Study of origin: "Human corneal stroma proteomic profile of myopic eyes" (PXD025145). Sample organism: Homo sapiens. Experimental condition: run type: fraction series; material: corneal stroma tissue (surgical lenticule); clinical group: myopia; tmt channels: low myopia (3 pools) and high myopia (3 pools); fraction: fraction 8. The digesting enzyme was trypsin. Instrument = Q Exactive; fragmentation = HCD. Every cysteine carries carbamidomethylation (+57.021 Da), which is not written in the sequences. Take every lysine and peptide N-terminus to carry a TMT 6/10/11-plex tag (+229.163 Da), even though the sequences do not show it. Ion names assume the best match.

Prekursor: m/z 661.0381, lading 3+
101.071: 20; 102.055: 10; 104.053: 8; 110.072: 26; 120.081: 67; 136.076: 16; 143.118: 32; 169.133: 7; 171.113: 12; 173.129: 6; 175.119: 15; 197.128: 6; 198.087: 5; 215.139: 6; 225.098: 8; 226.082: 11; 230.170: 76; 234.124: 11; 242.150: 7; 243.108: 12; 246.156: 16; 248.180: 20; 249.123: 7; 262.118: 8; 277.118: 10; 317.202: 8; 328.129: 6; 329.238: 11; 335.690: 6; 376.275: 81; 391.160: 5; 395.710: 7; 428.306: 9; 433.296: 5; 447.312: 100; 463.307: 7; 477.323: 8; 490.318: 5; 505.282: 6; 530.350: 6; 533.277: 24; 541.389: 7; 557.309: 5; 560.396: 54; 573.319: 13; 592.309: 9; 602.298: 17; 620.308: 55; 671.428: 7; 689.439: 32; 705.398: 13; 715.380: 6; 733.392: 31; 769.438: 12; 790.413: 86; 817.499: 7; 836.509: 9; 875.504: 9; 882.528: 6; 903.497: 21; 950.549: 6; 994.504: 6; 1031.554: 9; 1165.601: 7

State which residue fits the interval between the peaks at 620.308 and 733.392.
The separation is 113.084, consistent with leucine or isoleucine (L/I) at residue mass 113.084.

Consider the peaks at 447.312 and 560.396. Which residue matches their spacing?
Taking the difference yields 113.084, in agreement with leucine or isoleucine (L/I), residue mass 113.084.

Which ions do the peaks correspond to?
376.275: y1; 447.312: y2; 560.396: y3; 689.439: y4; 836.509: y5; 950.549: y6; 317.202: b1; 533.277: b3; 620.308: b4; 733.392: b5; 790.413: b6; 903.497: b7; 1031.554: b8; 671.428: y4-H2O; 602.298: b4-H2O; 715.380: b5-H2O; 505.282: a3; 592.309: a4; 705.398: a5; 875.504: a7; 143.118: int(IG-CO); 171.113: int(IG); 234.124: int(NF-CO); 242.150: int(LQ); 243.108: int(QN); 249.123: int(FE-CO); 262.118: int(NF); 277.118: int(FE); 391.160: int(NFE); 101.071: imm Q; 102.055: imm E; 120.081: imm F; 230.170: intact tag

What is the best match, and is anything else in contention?
SSESIGLQNFEIAK
Probability: 99%

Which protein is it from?
Collagen alpha-1(VI) chain (COL6A1, P12109), residues 622 to 635.

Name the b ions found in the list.
b1, b3, b4, b5, b6, b7 and b8.